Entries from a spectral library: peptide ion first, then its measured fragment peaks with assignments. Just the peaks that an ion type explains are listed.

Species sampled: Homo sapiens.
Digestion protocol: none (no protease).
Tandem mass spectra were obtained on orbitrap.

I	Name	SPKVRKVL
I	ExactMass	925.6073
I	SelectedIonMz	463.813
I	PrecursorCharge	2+
#m/z | Intensity | Annotation
70.064 | 14 | immonium P
72.081 | 6 | immonium V
84.082 | 11 | immonium K-NH3
86.097 | 9 | immonium L/I
132.102 | 4 | y1
157.098 | 20 | a2
185.092 | 11 | b2
226.155 | 5 | int(PK)
231.171 | 2 | y2
295.177 | 3 | b3-H2O
313.187 | 2 | b3
348.729 | 2 | b6++
359.266 | 1 | y3
412.258 | 1 | b4
512.366 | 1 | int(KVRK)
515.367 | 6 | y4
614.435 | 25 | y5
696.448 | 4 | b6
708.488 | 8 | int(PKVRKV)
725.507 | 6 | y6-NH3
742.531 | 46 | y6
767.527 | 12 | a7
777.510 | 12 | b7-H2O
795.519 | 20 | b7
839.575 | 37 | y7
926.616 | 100 | prec
Confidence: confident, 99%

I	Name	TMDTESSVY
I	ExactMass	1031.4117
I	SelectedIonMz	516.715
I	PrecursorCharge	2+
#m/z | Intensity | Annotation
72.080 | 39 | immonium V
74.061 | 8 | a1
84.045 | 12 | immonium E-H2O
102.056 | 4 | immonium E
104.053 | 3 | immonium M
136.076 | 66 | immonium Y
182.082 | 100 | y1
205.101 | 7 | a2
233.097 | 5 | b2
281.151 | 4 | y2
320.125 | 4 | a3
348.122 | 6 | b3
431.160 | 3 | b4-H2O
449.170 | 4 | b4
560.200 | 5 | b5-H2O
578.213 | 4 | b5
Confidence: confident, 99%

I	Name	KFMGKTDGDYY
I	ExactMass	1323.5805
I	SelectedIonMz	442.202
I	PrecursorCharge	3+
#m/z | Intensity | Annotation
101.108 | 2 | a1
104.054 | 2 | immonium M
120.081 | 8 | immonium F
136.076 | 100 | immonium Y
173.056 | 1 | int(DG)
182.082 | 32 | y1
186.124 | 3 | int(GK)
217.082 | 1 | int(TD)
276.172 | 2 | b2
389.199 | 3 | b3-H2O
407.213 | 2 | b3
464.237 | 2 | b4
865.424 | 1 | b8
980.457 | 8 | b9
Confidence: confident, 99%